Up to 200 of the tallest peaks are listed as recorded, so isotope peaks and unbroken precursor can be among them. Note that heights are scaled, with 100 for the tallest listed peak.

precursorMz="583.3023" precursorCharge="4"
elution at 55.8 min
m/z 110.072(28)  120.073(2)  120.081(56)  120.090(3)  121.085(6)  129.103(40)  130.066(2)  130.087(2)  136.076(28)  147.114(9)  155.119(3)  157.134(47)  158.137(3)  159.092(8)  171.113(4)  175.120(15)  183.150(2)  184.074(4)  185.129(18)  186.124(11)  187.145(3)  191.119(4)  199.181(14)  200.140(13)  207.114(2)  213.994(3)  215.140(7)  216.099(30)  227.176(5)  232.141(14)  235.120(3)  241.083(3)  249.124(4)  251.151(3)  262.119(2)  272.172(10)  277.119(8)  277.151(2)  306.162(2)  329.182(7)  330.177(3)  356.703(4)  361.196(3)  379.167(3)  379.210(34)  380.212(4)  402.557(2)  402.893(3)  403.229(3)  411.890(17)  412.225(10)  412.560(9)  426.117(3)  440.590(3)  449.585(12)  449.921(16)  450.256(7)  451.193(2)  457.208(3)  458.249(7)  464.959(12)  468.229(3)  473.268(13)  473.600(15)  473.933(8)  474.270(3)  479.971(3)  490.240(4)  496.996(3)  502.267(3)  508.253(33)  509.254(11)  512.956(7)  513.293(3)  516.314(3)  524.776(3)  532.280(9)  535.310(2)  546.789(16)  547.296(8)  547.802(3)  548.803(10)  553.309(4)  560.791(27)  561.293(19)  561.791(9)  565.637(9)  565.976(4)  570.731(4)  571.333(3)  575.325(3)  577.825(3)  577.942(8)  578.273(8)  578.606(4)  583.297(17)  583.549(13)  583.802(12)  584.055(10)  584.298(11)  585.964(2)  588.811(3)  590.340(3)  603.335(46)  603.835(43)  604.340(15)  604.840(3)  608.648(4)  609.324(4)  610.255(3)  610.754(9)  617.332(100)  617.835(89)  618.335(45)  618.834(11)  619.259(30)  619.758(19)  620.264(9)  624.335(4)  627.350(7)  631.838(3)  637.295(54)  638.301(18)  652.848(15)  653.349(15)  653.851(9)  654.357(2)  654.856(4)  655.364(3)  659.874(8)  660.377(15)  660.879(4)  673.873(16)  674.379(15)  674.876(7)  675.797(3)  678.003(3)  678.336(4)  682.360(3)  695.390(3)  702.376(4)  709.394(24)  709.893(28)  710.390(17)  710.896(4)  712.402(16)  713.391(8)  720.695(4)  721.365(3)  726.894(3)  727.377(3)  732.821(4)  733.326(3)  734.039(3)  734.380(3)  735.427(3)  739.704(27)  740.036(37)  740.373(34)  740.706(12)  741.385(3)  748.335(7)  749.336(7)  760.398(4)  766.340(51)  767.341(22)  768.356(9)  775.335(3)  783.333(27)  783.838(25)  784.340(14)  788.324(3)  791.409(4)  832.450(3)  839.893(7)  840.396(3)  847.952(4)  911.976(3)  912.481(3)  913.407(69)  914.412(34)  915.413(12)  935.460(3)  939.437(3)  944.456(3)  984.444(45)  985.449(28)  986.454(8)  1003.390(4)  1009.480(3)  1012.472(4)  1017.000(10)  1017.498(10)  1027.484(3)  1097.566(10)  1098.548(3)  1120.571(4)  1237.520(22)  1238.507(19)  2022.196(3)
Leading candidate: IGKFEARFFHLAFEEEFGR (0.99)
Modifications: none
Cleavages seen: 14 of 18
Observed mass: 2329.180 Da
Residues the ladder does not order: F4-E5, A6-F9
Ion assignments:
mz,ion
110.072,imm(H)
120.081,imm(F)
121.085,imm(F) isotope
157.134,int LA-28
158.137,int LA-28 isotope
171.113,b2
175.120,y1
185.129,int LA
186.124,int GK
232.141,y2
249.124,int FE-28
251.151,int HL
277.119,int FE
379.210,y3
380.212,y3 isotope
411.890,b10^3+
412.225,b10^3+ isotope
412.560,b10^3+ 2nd isotope
449.585,b11^3+
449.921,b11^3+ isotope
450.256,b11^3+ 2nd isotope
457.208,y7^2+
473.268,b12^3+
473.600,b12^3+ isotope
473.933,b12^3+ 2nd isotope
474.270,b12^3+ 3rd isotope
490.240,y4-18
508.253,y4
509.254,y4 isotope
548.803,b9^2+
575.325,b5
583.297,prec^4+
583.549,prec^4+ isotope
583.802,prec^4+ 2nd isotope
584.055,prec^4+ 3rd isotope
585.964,y14^3+
617.332,b10^2+
617.835,b10^2+ isotope
618.335,b10^2+ 2nd isotope
618.834,b10^2+ 3rd isotope
637.295,y5
638.301,y5 isotope
673.873,b11^2+
674.379,b11^2+ isotope
674.876,b11^2+ 2nd isotope
678.003,y16^3+
678.336,y16^3+ isotope
709.394,b12^2+
709.893,b12^2+ isotope
710.390,b12^2+ 2nd isotope
710.896,b12^2+ 3rd isotope
720.695,y17^3+
739.704,y18^3+
740.036,y18^3+ isotope
740.373,y18^3+ 2nd isotope
740.706,y18^3+ 3rd isotope
748.335,y6-18
766.340,y6
767.341,y6 isotope
911.976,b15^2+
912.481,b15^2+ isotope
913.407,y7
914.412,y7 isotope
915.413,y7 2nd isotope
984.444,y8
985.449,y8 isotope
986.454,y8 2nd isotope

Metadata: Biological source: Homo sapiens. The sample was digested using trypsin. Fragment ions were generated by HCD.